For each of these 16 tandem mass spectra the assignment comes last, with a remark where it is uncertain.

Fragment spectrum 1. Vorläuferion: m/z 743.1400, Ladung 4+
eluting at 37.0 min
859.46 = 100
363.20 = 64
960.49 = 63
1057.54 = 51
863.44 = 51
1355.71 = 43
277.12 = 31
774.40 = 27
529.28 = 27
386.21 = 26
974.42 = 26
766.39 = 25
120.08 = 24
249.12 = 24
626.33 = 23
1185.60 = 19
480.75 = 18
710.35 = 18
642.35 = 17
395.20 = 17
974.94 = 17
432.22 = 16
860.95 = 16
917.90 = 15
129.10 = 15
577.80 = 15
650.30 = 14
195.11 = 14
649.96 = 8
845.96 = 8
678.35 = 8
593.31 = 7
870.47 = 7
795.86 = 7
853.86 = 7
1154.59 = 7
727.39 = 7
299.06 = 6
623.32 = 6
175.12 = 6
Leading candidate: VAPDTGVHTVHIQPPPAPPPPPPPADGGPR isolated at M+1
How sure: 90%
Other candidates: none found
Chemical formula: C135H206N38O38 | Intensity explained: 64% | Protein: Multiple epidermal growth factor-like domains protein 8 (MEGF8, Q7Z7M0)
Assignments: y1 at 175.12; internal-PP at 195.11; internal-PPPA at 363.20; y4 at 386.21; internal-TGVH at 395.20; y9(2+) at 432.22; y10(2+) at 480.75; y11(2+) at 529.28; y12(2+) at 577.80; y13(2+) at 626.33; b13(2+) at 678.35; y8 at 766.39; b17(2+) at 859.46; y9 at 863.44; y10 at 960.49; y11 at 1057.54; y12 at 1154.59; b13 at 1355.71

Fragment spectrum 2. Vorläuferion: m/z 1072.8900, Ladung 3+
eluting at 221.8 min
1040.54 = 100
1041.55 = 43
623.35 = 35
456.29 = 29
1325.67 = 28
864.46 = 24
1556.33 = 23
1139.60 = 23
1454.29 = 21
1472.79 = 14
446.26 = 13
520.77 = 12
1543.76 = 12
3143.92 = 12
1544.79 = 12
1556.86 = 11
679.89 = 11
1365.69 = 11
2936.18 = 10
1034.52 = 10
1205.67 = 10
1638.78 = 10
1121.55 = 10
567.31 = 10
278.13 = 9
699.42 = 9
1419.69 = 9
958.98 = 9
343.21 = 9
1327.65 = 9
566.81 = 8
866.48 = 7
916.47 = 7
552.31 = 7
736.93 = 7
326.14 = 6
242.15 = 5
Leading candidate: ISGIKDFSWSPGGNIIAFWVPEDKDIPAR isolated at M+1
How sure: 55%
Other candidates: ISGIKDFSWSPGGN(deam)IIAFWVPEDKDIPAR (35%)
Protein: Eukaryotic translation initiation factor 3 subunit B (EIF3B, P55884)
Assignments for the first candidate: internal-PGGN at 326.14; y3 at 343.21; y4 at 456.29; y9(2+) at 520.77; internal-PGGNII at 552.31; y6 at 699.42; b9 at 1034.52; y9 at 1040.54; b10 at 1121.55; y10 at 1139.60; y11 at 1325.67

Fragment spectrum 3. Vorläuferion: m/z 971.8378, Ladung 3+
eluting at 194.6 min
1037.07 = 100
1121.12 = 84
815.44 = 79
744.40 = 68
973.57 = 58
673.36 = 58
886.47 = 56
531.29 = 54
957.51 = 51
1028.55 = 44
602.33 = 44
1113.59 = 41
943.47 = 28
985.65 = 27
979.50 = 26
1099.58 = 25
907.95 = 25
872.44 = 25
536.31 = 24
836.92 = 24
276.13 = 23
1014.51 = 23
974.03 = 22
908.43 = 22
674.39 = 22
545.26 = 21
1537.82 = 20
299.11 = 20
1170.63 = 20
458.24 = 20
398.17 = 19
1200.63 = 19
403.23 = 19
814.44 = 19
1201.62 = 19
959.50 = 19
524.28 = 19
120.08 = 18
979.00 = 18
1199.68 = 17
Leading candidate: FQVDLVSEN(deam)AGRAAAAAAAAAAAAAAAGAGAGAK
How sure: 85%
Other candidates: none found
Chemical formula: C123H201N39O43 | Intensity explained: 54% | Protein: Solute carrier family 12 member 2 (SLC12A2, P55011)
Assignments: immonium F at 120.08; b2 at 276.13; y5 at 403.23; y7 at 531.29; y8 at 602.33; y9 at 673.36; y10 at 744.40; y11 at 815.44; b17(2+) at 836.92; b18(2+) at 872.44; y12 at 886.47; b19(2+) at 907.95; b20(2+) at 943.47; y13 at 957.51; b21(2+) at 979.00; b21(2+) M+1 at 979.50; b22(2+) at 1014.51; y14 at 1028.55; y15 at 1099.58; y16 at 1170.63

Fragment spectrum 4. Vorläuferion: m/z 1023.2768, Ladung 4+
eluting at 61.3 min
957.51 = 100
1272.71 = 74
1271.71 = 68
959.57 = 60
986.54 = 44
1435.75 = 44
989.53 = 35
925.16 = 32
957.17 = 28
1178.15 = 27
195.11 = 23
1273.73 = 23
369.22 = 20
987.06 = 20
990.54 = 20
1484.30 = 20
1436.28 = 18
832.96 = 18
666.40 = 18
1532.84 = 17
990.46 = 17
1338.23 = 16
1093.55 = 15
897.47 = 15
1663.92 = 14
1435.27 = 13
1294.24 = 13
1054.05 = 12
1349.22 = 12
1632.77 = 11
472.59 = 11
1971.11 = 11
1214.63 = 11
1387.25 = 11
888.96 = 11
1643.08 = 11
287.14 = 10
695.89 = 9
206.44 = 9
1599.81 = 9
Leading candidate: GQTSYSTTSLPPPPPSHPASQPPLPASHPSQ(deam)PPVPSLPPR
How sure: 55%
Other candidates: GQTSYSTTSLPPPPPSHPASQPPLPASHPSQPPVPSLPPR isolated at M+1 (35%)
Protein: FYN-binding protein 1 (FYB1, O15117)
Assignments for the first candidate: internal-PP at 195.11; b3 at 287.14; y3 at 369.22; y6 at 666.40; y16(2+) at 832.96; y27(3+) at 925.16; y28(3+) at 957.51; y9 at 959.57; y19(2+) at 986.54; y23(2+) at 1178.15; y12 at 1272.71; y27(2+) at 1387.25; y28(2+) at 1435.75; y29(2+) at 1484.30; y30(2+) at 1532.84

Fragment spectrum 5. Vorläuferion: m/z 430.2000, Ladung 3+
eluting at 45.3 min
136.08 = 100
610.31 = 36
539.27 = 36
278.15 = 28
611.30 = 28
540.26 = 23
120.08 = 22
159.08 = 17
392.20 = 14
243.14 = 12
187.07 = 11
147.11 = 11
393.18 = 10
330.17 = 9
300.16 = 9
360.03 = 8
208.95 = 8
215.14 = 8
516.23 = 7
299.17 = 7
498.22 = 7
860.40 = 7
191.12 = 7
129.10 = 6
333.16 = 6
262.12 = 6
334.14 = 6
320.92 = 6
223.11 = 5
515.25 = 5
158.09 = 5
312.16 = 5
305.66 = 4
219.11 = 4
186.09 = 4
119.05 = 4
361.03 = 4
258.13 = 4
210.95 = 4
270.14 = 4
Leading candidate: N(deam)ALESYAFNMK
How sure: 90%
Other candidates: none found
Chemical formula: C57H85N13O19S | Intensity explained: 74%
Assignments: immonium F at 120.08; y1-18 at 129.10; immonium Y at 136.08; y1 at 147.11; a2 at 159.08; b2 at 187.07; internal-AF-28 at 191.12; internal-LE-28 at 215.14; internal-AF at 219.11; internal-LE at 243.14; internal-FN at 262.12; y4(2+) at 270.14; y2 at 278.15; b3 at 300.16; y5(2+) at 305.66; internal-LES-18 at 312.16; internal-LES at 330.17; internal-AFN at 333.16; y3 at 392.20; b5-18 at 498.22; b5 at 516.23; y4 at 539.27; y5 at 610.31; y7 at 860.40

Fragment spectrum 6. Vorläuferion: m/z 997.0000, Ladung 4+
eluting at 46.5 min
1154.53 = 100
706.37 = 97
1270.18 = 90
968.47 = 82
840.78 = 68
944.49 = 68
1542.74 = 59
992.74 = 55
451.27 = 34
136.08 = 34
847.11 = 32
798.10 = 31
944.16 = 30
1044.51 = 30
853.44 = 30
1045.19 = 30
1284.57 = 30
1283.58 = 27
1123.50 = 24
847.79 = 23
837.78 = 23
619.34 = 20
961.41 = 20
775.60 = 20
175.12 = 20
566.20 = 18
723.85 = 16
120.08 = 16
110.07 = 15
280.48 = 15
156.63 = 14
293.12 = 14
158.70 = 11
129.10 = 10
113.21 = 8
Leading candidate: EVEKAKRALSSQHQARIEIESFYEGEDFSETLTR isolated at M+1
How sure: 55%
Other candidates: none found
Assignments: immonium H at 110.07; immonium F at 120.08; immonium Y at 136.08; y1 at 175.12; internal-YE at 293.12; y5 at 619.34; y6 at 706.37; y7 at 853.44; b24(3+) at 944.16; b24(3+) M+1 at 944.49; y8 at 968.47; b27(3+) at 1044.51; y10 at 1154.53; y11 at 1283.58

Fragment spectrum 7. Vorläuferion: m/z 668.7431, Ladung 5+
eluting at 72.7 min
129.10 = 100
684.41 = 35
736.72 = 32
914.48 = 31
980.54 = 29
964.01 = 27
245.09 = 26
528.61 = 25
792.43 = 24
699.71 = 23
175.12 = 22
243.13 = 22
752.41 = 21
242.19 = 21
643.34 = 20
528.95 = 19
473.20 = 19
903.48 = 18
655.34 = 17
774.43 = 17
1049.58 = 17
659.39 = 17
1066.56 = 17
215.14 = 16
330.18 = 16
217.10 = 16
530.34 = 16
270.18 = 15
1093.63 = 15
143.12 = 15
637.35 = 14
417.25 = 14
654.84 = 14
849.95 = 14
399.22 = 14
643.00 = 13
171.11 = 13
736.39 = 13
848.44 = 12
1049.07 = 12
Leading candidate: LKLEAELGNM(ox)QGLVEDFKNKYEDEINKR
How sure: 90%
Other candidates: none found
Chemical formula: C145H235N39O49S | Intensity explained: 33% | Protein: Keratin, type II cytoskeletal 8 (KRT8, P05787)
Assignments: y1 at 175.12; b2 at 242.19; y3 at 417.25; y12(3+) at 528.61; y4 at 530.34; y15(3+) at 643.00; y15(3+) M+1 at 643.34; y10(2+) at 654.84; y10(2+) M+1 at 655.34; y5 at 659.39; b6 at 684.41; y17(3+) at 699.71; y6 at 774.43; y12(2+) at 792.43

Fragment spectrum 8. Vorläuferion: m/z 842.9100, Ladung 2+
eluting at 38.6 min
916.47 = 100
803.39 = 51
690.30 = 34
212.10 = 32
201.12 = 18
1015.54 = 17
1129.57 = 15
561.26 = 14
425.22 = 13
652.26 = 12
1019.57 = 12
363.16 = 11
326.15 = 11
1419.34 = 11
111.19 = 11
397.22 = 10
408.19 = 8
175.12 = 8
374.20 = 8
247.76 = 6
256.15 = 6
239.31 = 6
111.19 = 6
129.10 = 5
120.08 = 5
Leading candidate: DLDPNNVIIEQEER isolated at M+1
How sure: 85%
Other candidates: none found
Chemical formula: C70H114N20O28 | Intensity explained: 75% | Protein: Zinc finger CCHC domain-containing protein 17 (ZCCHC17, Q9NP64)
Assignments: y1 at 175.12; a2 at 201.12; internal-PN at 212.10; internal-PNN at 326.15; internal-PNNV at 425.22; y4 at 561.26; b6-17 at 652.26; y5 at 690.30; y6 at 803.39; y7 at 916.47; y8 at 1015.54; y9 at 1129.57

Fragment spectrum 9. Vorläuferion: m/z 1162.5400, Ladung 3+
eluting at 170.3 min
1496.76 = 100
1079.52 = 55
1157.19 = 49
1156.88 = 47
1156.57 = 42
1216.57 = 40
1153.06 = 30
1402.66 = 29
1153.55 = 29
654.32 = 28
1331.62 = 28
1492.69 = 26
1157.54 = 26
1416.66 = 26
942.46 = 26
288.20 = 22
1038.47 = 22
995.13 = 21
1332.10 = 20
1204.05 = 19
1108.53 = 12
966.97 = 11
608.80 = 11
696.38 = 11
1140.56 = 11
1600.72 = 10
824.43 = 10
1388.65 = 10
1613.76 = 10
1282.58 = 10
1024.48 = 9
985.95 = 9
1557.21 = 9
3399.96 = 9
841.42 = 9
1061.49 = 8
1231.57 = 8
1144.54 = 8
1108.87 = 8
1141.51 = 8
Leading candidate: (ac)-YPIEHGIVTNWDDMEKIWHHTFYNELR
How sure: 90%
Other candidates: none found
Chemical formula: C161H225N41O45S | Intensity explained: 30%
Assignments: y2 at 288.20; y9(2+) at 608.80; y6 at 841.42; y7 at 942.46; b16(2+) at 985.95; y8 at 1079.52; precursor-17(3+) at 1156.88; b19(2+) at 1204.05; y9 at 1216.57; y10 at 1402.66

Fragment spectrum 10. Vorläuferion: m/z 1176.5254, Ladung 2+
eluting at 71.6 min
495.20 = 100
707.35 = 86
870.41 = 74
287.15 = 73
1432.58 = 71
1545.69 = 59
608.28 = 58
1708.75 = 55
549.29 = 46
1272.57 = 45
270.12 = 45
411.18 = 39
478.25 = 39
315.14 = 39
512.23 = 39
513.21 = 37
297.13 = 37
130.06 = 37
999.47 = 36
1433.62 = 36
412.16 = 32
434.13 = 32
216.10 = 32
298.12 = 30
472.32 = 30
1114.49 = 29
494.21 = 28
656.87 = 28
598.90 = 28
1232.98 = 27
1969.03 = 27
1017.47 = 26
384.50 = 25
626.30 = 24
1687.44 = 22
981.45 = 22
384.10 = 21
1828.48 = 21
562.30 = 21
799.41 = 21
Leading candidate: QWNTLYLC(cam)GTDEYGTATETK isolated at M+1
How sure: 90%
Other candidates: none found
Chemical formula: C102H151N25O37S | Intensity explained: 66% | Protein: Methionine--tRNA ligase, cytoplasmic (MARS1, P56192)
Assignments: internal-NT at 216.10; a2 at 287.15; b2-18 at 297.13; b2-17 at 298.12; b2 at 315.14; b3-18 at 411.18; b3-17 at 412.16; internal-C(cam)GTD at 434.13; y4 at 478.25; b4-18 at 512.23; b4-17 at 513.21; y5 at 549.29; y11(2+) at 608.28; b5-17 at 626.30; y7 at 707.35; y8 at 870.41; y9-18 at 981.45; y9 at 999.47; y10 at 1114.49; y12 at 1272.57; y13 at 1432.58; y14 at 1545.69; y15 at 1708.75

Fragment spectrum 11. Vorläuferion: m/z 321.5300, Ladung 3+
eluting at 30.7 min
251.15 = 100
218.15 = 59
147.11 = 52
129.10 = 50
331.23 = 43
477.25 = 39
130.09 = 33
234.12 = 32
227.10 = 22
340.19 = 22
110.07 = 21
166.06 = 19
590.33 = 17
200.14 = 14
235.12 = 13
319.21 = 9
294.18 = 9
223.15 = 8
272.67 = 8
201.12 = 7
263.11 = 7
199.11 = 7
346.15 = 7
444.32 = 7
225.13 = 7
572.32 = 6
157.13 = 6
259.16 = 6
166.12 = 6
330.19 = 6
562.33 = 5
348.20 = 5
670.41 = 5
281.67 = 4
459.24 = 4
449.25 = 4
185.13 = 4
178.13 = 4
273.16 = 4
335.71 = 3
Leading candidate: (ac)-IHPELLAK
How sure: 90%
Other candidates: none found
Chemical formula: C45H75N11O12 | Intensity explained: 53%
Assignments: immonium H at 110.07; y1-18 at 129.10; y1-17 at 130.09; y1 at 147.11; y3(2+) at 166.12; y2-18 at 200.14; y2-17 at 201.12; y2 at 218.15; y3 at 331.23; y6(2+) at 335.71; internal-PEL at 340.19; y4 at 444.32; internal-HPEL at 477.25; y6 at 670.41

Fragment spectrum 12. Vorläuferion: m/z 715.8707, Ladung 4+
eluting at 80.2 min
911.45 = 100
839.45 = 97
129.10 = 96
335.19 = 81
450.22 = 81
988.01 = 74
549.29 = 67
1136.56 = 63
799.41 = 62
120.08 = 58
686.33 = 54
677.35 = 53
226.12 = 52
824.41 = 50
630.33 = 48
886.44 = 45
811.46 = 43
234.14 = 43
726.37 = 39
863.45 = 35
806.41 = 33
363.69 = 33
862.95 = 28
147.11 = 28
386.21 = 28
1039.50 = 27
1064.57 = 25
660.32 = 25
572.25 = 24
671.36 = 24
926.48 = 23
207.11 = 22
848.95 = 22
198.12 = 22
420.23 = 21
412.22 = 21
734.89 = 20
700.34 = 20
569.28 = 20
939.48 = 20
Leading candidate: VKC(cam)SGPGLSPGMVRANLPQSFQVDTSK
How sure: 99%
Other candidates: none found
Chemical formula: C122H202N36O39S2 | Intensity explained: 69% | Protein: Filamin-A (FLNA, P21333)
Assignments: immonium F at 120.08; y1-18 at 129.10; y1 at 147.11; internal-PQ-28 at 198.12; internal-PQ at 226.12; y2 at 234.14; y3 at 335.19; y4 at 450.22; y5 at 549.29; y6-17 at 660.32; y6 at 677.35; b7 at 686.33; b8 at 799.41; b16(2+) at 806.41; y7 at 824.41; b17(2+) at 862.95; b17(2+) M+1 at 863.45; b9 at 886.44; y8 at 911.45; y17(2+) at 939.48; y18(2+) at 988.01; y9 at 1039.50; y10 at 1136.56

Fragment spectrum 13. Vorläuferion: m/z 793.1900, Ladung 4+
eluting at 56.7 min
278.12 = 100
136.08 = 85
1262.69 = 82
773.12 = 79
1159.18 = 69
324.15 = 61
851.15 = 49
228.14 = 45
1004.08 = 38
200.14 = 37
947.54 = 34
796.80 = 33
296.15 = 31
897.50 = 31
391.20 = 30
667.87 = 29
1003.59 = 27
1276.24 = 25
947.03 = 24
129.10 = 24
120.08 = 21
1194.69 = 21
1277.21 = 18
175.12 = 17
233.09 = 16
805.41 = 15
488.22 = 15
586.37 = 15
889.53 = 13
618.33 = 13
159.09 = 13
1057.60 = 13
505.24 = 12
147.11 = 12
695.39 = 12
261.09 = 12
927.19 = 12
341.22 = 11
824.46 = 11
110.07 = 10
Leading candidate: YNINIYAPTLLVFKEHINRPADVIQAR isolated at M+1
How sure: 80%
Other candidates: YNIN(deam)IYAPTLLVFKEHINRPADVIQAR (10%)
Protein: DnaJ homolog subfamily C member 16 (DNAJC16, Q9Y2G8)
Assignments for the first candidate: immonium H at 110.07; immonium F at 120.08; immonium Y at 136.08; y1 at 175.12; internal-NI-28 at 200.14; internal-NI at 228.14; b2-17 at 261.09; b2 at 278.12; internal-INI at 341.22; b3 at 391.20; b4-17 at 488.22; b4 at 505.24; y5 at 586.37; b5 at 618.33; y12(2+) at 695.39; y20(3+) at 773.12; y21(3+) at 796.80; y22(3+) at 851.15; y15(2+) at 897.50; y16(2+) at 947.03; y16(2+) M+1 at 947.54; y17(2+) at 1003.59; y20(2+) at 1159.18; y21(2+) at 1194.69; y22(2+) at 1276.24

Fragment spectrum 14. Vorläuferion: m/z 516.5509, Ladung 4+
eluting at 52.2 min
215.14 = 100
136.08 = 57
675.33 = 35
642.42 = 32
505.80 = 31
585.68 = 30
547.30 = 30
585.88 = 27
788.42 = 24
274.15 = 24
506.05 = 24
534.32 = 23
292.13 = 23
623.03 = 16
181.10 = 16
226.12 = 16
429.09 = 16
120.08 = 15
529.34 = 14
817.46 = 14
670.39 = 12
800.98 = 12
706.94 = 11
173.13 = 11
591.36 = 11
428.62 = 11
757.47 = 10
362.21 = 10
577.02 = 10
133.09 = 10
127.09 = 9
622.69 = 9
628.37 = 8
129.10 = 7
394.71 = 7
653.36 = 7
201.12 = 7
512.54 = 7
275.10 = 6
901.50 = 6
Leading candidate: (carb)-YQKSTELLIRKLPFQR
How sure: 80%
Other candidates: YQK(carb)STELLIRKLPFQR (20%)
Assignments for the first candidate: immonium F at 120.08; immonium Y at 136.08; y4(2+) at 274.15; y10(3+) at 428.62; y8(2+) at 529.34; y13(3+) at 534.32; y4 at 547.30; y14(3+) at 577.02; y9(2+) at 585.88; y10(2+) at 642.42; y11(2+) at 706.94; y12(2+) at 757.47; y13(2+) at 800.98

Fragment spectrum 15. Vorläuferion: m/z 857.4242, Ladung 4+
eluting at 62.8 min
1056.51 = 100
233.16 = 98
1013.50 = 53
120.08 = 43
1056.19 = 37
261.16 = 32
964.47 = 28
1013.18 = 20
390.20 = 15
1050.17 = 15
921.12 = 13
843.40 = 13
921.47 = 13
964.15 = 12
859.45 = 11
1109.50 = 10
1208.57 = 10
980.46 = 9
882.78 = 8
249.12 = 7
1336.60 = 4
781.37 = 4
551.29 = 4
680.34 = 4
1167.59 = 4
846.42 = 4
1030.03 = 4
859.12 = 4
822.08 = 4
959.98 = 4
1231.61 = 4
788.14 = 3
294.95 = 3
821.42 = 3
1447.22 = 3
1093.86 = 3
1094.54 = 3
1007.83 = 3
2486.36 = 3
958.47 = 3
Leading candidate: FIEFEDALEQEKKELQIQVEHYEFQTR
How sure: 99%
Other candidates: none found
Chemical formula: C155H232N38O50 | Intensity explained: 77% | Protein: C-Jun-amino-terminal kinase-interacting protein 3 (MAPK8IP3, Q9UPT6)
Assignments: immonium F at 120.08; a2 at 233.16; b2 at 261.16; b3 at 390.20; y4 at 551.29; y5 at 680.34; y19(3+) at 821.42; y6 at 843.40; y20(3+) at 859.12; y21(3+) at 882.78; y22(3+) at 921.12; y23(3+) at 964.15; y23(3+) M+1 at 964.47; y7 at 980.46; y24(3+) at 1013.18; y16-17(2+) at 1030.03; y25(3+) at 1056.19; y25(3+) M+1 at 1056.51; y26(3+) at 1093.86; y17-17(2+) at 1094.54; y8 at 1109.50; y9 at 1208.57; y19(2+) at 1231.61

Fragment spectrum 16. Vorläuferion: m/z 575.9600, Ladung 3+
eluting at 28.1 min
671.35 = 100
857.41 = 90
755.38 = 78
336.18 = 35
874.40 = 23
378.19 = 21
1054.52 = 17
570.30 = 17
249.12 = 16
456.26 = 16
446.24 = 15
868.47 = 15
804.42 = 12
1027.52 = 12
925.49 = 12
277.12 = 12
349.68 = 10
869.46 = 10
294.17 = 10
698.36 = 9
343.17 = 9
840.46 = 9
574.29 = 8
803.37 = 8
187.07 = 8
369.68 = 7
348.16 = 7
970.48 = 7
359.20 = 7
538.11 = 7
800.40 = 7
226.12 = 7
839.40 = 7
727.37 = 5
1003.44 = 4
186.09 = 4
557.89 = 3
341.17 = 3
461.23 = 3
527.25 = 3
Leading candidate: RADLNQGIGEPQSPSR isolated at M+1
How sure: 90%
Other candidates: none found
Chemical formula: C70H117N25O26 | Intensity explained: 77% | Protein: EF-hand domain-containing protein D2 (EFHD2, Q96C19)
Assignments: internal-QG at 186.09; internal-AD at 187.07; internal-PQ at 226.12; y6(2+) at 336.18; b6-17(2+) at 341.17; b3 at 343.17; b6(2+) at 349.68; y3 at 359.20; b7-17(2+) at 369.68; b7(2+) at 378.19; y4 at 446.24; b4 at 456.26; b5 at 570.30; y5 at 574.29; y6 at 671.35; b6 at 698.36; b7 at 755.38; y7 at 800.40; y8-18 at 839.40; a8 at 840.46; y8 at 857.41; b8 at 868.47; b9 at 925.49; y10 at 1027.52

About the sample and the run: Sample species: Homo sapiens. The digest was prepared with trypsin. Fragmentation type: HCD.